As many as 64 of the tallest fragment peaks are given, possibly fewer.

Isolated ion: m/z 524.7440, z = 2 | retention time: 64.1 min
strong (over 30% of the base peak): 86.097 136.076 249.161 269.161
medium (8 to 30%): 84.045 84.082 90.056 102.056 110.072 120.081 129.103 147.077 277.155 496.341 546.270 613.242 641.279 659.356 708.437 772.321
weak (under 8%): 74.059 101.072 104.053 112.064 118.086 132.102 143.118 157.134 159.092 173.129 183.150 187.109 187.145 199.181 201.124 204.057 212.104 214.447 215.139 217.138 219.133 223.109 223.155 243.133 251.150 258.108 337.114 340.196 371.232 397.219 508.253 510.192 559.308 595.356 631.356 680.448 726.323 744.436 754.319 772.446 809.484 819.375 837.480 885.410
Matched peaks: 132.10 y1, 269.16 y2, 340.20 y3, 397.22 y4, 641.28 y6, 772.32 y7, 885.41 y8, 277.16 b2, 251.15 y2-H2O, 508.25 y5-H2O, 754.32 y7-H2O, 249.16 a2, 258.11 int EGA, 84.05 imm(E-H2O), 86.10 imm(L/I), 102.06 imm(E), 104.05 imm(M), 110.07 imm(H), 136.08 imm(Y)
Rank 1: YLMDEGAHL - 0.99
Elemental formula: C46H69N11O15S | Mass error: +3.7 ppm | Matched intensity: 60% | Source protein: UDP-glucose 6-dehydrogenase (UGDH, O60701) | Protein positions: 356-364 | Organism: Homo sapiens | Measured neutral mass: 1047.473 Da | Residues whose order the peaks leave open: D4-E5

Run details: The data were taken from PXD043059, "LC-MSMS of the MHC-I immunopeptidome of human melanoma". Species sampled: Homo sapiens. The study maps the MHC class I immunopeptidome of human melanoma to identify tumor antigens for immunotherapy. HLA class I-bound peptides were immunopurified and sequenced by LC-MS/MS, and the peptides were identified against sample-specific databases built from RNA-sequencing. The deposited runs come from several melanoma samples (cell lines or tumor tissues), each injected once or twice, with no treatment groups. Sample conditions: extract: MHC class I immunoprecipitated peptides. Prep note: protease digestion skipped. The spectra were recorded on orbitrap.